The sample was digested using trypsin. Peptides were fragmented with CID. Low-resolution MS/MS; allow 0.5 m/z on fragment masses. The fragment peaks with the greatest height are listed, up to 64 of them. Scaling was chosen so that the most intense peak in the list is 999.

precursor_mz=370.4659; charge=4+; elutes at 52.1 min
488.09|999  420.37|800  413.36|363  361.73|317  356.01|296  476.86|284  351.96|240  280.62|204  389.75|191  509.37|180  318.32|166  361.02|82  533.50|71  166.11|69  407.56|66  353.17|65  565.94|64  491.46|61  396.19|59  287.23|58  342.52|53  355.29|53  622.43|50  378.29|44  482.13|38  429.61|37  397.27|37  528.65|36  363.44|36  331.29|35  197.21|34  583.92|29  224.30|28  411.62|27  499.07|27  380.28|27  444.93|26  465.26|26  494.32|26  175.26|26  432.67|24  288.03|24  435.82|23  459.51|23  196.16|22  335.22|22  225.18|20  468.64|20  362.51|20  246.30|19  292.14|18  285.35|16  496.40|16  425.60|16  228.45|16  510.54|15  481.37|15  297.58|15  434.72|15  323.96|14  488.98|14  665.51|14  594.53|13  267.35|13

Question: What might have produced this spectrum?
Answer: QIATLLHELERR
Probability correct: 99%
Alternative assignments: none

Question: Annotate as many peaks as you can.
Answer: 420.37 y6++, 413.36 y10+++, 356.01 y8+++, 476.86 y7++, 351.96 y5++, 280.62 y6+++, 509.37 b5-H2O+, 318.32 y7+++, 533.50 y8++, 331.29 y2+, 583.92 y9++, 175.26 y1+, 510.54 b5-H2O+ isotope